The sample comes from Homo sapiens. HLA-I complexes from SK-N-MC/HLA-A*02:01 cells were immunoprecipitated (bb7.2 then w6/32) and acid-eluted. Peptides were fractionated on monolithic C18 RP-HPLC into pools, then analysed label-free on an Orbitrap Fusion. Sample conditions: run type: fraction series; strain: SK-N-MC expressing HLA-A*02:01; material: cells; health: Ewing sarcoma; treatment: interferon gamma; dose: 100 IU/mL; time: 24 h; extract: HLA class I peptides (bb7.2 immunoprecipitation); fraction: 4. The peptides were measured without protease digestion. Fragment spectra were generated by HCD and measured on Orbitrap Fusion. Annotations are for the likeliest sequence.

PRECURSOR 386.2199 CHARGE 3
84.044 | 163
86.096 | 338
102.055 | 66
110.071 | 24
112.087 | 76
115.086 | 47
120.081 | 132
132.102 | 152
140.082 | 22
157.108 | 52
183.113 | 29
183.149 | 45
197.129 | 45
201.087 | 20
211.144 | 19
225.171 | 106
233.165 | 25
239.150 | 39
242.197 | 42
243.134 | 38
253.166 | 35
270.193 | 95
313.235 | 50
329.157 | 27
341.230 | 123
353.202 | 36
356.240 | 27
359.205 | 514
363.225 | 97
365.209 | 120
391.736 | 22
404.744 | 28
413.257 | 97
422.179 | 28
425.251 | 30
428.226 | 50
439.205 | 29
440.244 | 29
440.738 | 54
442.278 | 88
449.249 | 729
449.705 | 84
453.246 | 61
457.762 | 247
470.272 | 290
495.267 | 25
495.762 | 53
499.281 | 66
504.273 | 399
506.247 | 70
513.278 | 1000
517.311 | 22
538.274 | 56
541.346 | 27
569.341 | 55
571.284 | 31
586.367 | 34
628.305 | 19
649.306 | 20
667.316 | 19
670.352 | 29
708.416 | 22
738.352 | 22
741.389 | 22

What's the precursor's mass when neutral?
Neutral mass = 3 × (m/z − 1.00728) = 1155.638 Da.

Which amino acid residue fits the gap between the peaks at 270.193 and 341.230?
The step is 71.037; alanine (A) has residue mass 71.037 and matches it.

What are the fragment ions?
E-H2O immonium	84.044
L/I immonium	86.096
E immonium	102.055
R-NH3 immonium	112.087
y1	132.102
AE internal	201.087
a2	242.197
y2-NH3	243.134
b2-NH3	253.166
b2	270.193
a3	313.235
RGD internal	329.157
b3	341.230
b6(2+)	363.225
b7(2+)	391.736
VRGD internal	428.226
b8-H2O(2+)	440.244
b8-NH3(2+)	440.738
a4	442.278
b8(2+)	449.249
b4-NH3	453.246
b4	470.272
b9-H2O(2+)	504.273
b9(2+)	513.278
a5	541.346
b5	569.341
y5-NH3	571.284
y6-NH3	670.352
b6-NH3	708.416

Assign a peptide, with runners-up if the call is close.
  RLAEVRGDQL, probability 99%